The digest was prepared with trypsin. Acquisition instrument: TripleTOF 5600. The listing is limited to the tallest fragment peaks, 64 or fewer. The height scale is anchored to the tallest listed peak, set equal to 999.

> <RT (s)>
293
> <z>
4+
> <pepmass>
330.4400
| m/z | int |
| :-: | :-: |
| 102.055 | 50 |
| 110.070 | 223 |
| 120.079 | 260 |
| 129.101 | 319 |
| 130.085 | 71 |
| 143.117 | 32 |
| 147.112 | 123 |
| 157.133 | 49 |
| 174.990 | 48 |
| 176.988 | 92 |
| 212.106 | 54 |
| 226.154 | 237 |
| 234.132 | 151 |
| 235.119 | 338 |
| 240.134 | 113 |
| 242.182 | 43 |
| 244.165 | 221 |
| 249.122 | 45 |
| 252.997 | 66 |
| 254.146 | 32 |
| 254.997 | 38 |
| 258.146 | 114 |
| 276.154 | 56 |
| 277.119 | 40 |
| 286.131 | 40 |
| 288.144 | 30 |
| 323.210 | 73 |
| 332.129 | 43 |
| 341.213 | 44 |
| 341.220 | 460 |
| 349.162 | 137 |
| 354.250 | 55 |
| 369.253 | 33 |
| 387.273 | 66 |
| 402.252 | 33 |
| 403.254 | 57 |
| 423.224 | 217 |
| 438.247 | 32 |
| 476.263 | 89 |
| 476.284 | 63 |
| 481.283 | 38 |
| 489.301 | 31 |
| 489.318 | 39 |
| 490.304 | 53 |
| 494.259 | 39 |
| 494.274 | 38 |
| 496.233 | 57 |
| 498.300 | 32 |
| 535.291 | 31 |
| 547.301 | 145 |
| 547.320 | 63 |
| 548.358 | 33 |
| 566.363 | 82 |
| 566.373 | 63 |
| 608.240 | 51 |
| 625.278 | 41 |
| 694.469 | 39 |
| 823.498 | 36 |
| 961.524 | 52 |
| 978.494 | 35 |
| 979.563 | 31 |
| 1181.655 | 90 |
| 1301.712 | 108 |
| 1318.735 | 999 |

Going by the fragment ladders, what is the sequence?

The 4+ precursor at m/z 330.4400 corresponds to a neutral mass of 1317.731 Da.

Beginning at water plus a proton (19.018), read the y ions from the C-terminus:
y1 147.112: +128.094 = K
y2 244.165: +97.053 = P
y3 341.220: +97.055 = P
y5 566.363: +225.143 = a gap, perhaps K + P
y6 694.469: +128.106 = K
y7 823.498: +129.029 = E
y ion 1181.655: +358.157 = an open gap
Last y ion to MH+: 137.08 = H

Start at 1.007 (a proton) and follow the b series from the N-terminus:
b2 235.119: +234.112 = a gap, perhaps A + Y, or F + S, or H + P
b3 349.162: +114.043 = N
b4 496.233: +147.071 = F
b5 625.278: +129.045 = E

Between the cleavages of b 235.119 and y 1181.655, by the precursor mass: 97.03 = P

The steps fix HPNFEK{225.143}PPK, where a mass stands for residues that they leave open.

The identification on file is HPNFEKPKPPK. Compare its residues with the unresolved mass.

225.143 Da is PK, whose residues add up to 225.148.
Whole peptide: calculated 1317.719 Da, measured 1317.731.

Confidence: very strong
Peak labels:
147.112 → y(1)
244.165 → y(2)
341.220 → y(3)
566.363 → y(5)
694.469 → y(6)
823.498 → y(7)
1181.655 → y(10)
235.119 → b(2)
349.162 → b(3)
496.233 → b(4)
625.278 → b(5)
129.101 → y(1)-H2O
130.085 → y(1)-NH3
226.154 → y(2)-H2O
323.210 → y(3)-H2O
403.254 → y(7)-H2O++
332.129 → b(3)-NH3
608.240 → b(5)-NH3
1318.735 → prec
354.250 → KPK internal
102.055 → immonium E
110.070 → immonium H
120.079 → immonium F